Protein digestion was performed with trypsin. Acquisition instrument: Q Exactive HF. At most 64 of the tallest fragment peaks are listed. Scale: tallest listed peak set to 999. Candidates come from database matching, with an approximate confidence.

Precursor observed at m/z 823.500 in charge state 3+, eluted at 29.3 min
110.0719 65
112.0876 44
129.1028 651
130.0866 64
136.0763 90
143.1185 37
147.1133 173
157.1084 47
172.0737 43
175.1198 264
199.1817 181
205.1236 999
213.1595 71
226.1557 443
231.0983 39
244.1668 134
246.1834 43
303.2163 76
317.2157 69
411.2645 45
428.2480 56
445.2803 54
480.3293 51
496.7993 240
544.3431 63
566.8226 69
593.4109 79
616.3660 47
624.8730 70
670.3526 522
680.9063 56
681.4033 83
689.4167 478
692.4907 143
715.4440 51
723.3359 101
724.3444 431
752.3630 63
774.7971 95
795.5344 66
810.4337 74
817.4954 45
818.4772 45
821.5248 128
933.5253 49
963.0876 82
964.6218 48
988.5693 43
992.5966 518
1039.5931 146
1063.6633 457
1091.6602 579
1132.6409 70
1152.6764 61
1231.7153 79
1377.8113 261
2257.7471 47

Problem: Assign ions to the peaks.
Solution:
y1 147.1133
y2 246.1834
y3 317.2157
y4 445.2803
y5 544.3431
y6 681.4033
y7 810.4337
y9 1039.5931
y10 1152.6764
y12 1377.8113
y12^2+ 689.4167
b4 480.3293
b5 593.4109
b6 692.4907
b7 821.5248
b7^2+ 411.2645
b9 992.5966
b9^2+ 496.7993
b10 1091.6602
b13^2+ 715.4440
b17^2+ 963.0876
y1-H2O 129.1028
y1-NH3 130.0866
y4-NH3 428.2480
y12-NH3^2+ 680.9063
b3-H2O^2+ 175.1198
a10 1063.6633
parent-H2O^3+ 817.4954
NG internal 172.0737
IV internal 213.1595
PK internal 226.1557
imm H 110.0719
imm R-NH3 112.0876

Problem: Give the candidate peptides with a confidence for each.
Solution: RPLIIVENGVPKLTKEHVQAVK (99%)